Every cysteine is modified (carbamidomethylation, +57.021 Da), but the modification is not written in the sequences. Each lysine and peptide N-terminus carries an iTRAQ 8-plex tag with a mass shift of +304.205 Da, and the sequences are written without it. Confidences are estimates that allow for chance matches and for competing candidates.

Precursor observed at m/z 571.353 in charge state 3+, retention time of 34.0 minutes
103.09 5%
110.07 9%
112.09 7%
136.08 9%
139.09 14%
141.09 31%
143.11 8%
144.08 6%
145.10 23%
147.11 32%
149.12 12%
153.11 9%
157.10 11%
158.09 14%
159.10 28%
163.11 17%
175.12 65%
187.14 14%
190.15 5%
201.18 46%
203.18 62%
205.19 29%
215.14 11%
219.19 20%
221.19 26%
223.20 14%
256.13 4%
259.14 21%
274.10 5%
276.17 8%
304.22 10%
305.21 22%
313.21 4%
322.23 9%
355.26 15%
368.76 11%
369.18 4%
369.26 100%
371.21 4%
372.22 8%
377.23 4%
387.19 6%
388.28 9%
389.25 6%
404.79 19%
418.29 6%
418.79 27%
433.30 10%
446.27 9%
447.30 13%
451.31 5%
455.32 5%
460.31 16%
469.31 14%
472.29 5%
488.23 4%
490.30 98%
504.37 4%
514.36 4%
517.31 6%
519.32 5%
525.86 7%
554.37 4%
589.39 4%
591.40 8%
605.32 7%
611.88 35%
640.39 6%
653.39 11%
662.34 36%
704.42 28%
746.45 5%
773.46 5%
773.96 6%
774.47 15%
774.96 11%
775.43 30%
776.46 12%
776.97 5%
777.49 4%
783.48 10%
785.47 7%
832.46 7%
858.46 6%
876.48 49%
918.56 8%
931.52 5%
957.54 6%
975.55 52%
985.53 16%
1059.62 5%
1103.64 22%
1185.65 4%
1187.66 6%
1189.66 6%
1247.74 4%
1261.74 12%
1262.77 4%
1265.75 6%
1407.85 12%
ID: KVTLGDTLTR
Confidence in the match: 99%
Mods: only the fixed ones; Molecular formula: C61[13C]14H134N20[15N]2O22; Intensity explained: 44%; Protein match: Apoptotic chromatin condensation inducer in the nucleus (ACIN1, A0A8C2R156); Position in protein: 1052-1061; Residues the ladder does not order: none
Peak assignments:
m/z 112.09: imm. R-NH3
m/z 158.09: y1-NH3
m/z 175.12: y1
m/z 187.14: TL-CO internal
m/z 215.14: TL internal
m/z 259.14: y2-NH3
m/z 274.10: GDT internal
m/z 276.17: y2
m/z 369.26: b1^2+
m/z 372.22: y3-NH3
m/z 387.19: TLGD internal
m/z 389.25: y3
m/z 418.79: b2^2+
m/z 460.31: b3-H2O^2+
m/z 469.31: b3^2+
m/z 472.29: y4-H2O
m/z 490.30: y4
m/z 525.86: b4^2+
m/z 554.37: b5^2+
m/z 605.32: y5
m/z 611.88: b6^2+
m/z 653.39: b7-H2O^2+
m/z 662.34: y6
m/z 775.43: y7
m/z 858.46: y8-H2O
m/z 876.48: y8
m/z 957.54: y9-H2O
m/z 975.55: y9

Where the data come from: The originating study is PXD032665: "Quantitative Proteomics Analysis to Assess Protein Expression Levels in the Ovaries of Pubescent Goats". Sample from Capra hircus. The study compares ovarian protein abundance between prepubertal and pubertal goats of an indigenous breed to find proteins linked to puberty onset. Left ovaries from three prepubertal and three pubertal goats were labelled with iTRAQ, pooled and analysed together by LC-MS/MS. Conditions of this sample: strain: Anhui white goat; material: ovary; itraq mix: prepubertal and pubertal ovaries. The digest was prepared with trypsin. Mass spectrometer: Q Exactive HF.